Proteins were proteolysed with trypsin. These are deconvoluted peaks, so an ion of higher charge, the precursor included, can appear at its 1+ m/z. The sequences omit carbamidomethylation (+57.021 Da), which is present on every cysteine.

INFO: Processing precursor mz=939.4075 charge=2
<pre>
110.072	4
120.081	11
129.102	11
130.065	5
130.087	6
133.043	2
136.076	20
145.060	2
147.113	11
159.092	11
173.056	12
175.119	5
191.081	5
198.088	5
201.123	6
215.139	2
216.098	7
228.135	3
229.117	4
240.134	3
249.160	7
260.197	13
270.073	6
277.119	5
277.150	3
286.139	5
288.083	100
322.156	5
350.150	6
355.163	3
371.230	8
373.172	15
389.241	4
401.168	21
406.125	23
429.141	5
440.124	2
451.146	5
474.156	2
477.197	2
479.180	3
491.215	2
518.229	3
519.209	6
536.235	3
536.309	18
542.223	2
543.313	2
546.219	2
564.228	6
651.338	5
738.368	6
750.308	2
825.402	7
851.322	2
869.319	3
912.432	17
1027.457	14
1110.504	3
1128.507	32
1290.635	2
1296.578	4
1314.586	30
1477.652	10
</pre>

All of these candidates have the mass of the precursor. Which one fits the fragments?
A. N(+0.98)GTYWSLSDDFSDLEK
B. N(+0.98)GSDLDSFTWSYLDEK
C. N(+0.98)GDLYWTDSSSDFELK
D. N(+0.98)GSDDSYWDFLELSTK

Best fit: C
Ion types: b and y; matched: 4 for A, 2 for B, 17 for C and 2 for D.

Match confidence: 98%
What each peak is: b3 at 288.083 | y10 at 1128.507 | y11 at 1314.586 | b4 at 401.168 | immonium Y at 136.076 | y4 at 536.309 | y8 at 912.432 | a4 at 373.172 | y9 at 1027.457 | y2 at 260.197 | b2 at 173.056 | y1-H2O at 129.102 | y1 at 147.113 | immonium W at 159.092 | immonium F at 120.081 | y12 at 1477.652 | y3-H2O at 371.230 | y7 at 825.402 | y6 at 738.368 | b5 at 564.228 | int. YW at 350.150 | b3-H2O at 270.073 | int. DL-CO at 201.123 | y1-NH3 at 130.087 | int. GDL at 286.139 | int. FE at 277.119 | int. YW-CO at 322.156 | y5 at 651.338 | y3 at 389.241 | y11-H2O at 1296.578 | int. DL at 229.117 | int. SDFE at 479.180 | a5 at 536.235 | y10-H2O at 1110.504 | a2 at 145.060 | b6 at 750.308 | b5-H2O at 546.219